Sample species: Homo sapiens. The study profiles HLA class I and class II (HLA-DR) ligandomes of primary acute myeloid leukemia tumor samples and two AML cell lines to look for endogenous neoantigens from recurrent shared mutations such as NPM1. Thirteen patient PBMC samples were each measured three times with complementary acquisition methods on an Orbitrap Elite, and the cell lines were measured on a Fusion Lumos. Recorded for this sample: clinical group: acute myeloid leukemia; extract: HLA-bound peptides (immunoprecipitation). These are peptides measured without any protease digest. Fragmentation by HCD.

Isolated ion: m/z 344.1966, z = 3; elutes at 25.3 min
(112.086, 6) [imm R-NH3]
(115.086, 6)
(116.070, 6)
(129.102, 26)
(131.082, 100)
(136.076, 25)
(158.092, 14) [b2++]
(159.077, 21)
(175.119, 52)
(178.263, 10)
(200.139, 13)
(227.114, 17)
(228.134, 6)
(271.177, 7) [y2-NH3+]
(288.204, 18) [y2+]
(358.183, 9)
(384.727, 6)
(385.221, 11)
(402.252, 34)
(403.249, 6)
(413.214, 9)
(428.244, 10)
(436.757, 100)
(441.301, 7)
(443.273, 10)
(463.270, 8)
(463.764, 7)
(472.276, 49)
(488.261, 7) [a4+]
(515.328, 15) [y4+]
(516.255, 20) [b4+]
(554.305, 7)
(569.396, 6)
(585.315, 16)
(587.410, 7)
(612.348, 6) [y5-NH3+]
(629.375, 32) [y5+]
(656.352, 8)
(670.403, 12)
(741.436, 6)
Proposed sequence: KWSNNLRI
Posterior probability: 0.80
Also possible: TGRNLQVSR (0.15)
The fragments do not clearly separate these candidates.